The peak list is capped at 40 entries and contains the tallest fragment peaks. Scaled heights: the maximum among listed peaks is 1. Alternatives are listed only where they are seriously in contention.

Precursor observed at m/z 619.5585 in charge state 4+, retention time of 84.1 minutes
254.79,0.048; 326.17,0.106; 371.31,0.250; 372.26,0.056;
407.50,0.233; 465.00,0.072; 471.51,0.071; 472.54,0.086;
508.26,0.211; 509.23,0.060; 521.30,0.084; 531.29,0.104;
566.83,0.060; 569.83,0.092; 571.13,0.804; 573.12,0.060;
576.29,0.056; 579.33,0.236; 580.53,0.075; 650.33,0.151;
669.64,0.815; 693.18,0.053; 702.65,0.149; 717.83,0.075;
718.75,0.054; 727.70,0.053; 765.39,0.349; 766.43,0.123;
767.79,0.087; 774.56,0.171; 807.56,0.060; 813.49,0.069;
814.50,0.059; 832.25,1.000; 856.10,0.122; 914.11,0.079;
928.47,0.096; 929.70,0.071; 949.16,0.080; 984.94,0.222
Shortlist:
- [TMT6plex]-LGMPHPC[Carbamidomethyl]EGEPIDYAAHPVR, probability 0.99
PTMs: a TMT 6/10/11-plex tag on the N-terminus and carbamidomethylation on C7
Monoisotopic mass: 2474.2038 Da
Precursor error: +0.5 ppm
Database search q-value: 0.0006
Observed mass: 2474.205 Da
Ions assigned:
254.79,0.048 = y4^2+; 326.17,0.106 = y6^2+; 371.31,0.250 = y3; 372.26,0.056 = ?;
407.50,0.233 = y7^2+; 465.00,0.072 = ?; 471.51,0.071 = ?; 472.54,0.086 = ?;
508.26,0.211 = y4; 509.23,0.060 = y4 13C; 521.30,0.084 = y9^2+; 531.29,0.104 = b3;
566.83,0.060 = ?; 569.83,0.092 = y10^2+; 571.13,0.804 = y15^3+; 573.12,0.060 = ?;
576.29,0.056 = b8^2+; 579.33,0.236 = y5; 580.53,0.075 = y5 13C; 650.33,0.151 = y6;
669.64,0.815 = b10^2+; 693.18,0.053 = ?; 702.65,0.149 = b17^3+; 717.83,0.075 = b11^2+;
718.75,0.054 = ?; 727.70,0.053 = ?; 765.39,0.349 = b5; 766.43,0.123 = b5 13C;
767.79,0.087 = b19^3+; 774.56,0.171 = b12^2+; 807.56,0.060 = y14^2+; 813.49,0.069 = y7;
814.50,0.059 = ?; 832.25,1.000 = b13^2+; 856.10,0.122 = y15^2+; 914.11,0.079 = ?;
928.47,0.096 = y8; 929.70,0.071 = ?; 949.16,0.080 = b15^2+; 984.94,0.222 = b16^2+

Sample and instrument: The sample was taken from Paratrimastix pyriformis. The sample: material: cells; tmt channels: differential centrifugation subcellular fractions (LOPIT). Proteolysis: trypsin. Precursors were fragmented using CID; instrument: Orbitrap Fusion. Fragment tolerance: 0.5 m/z.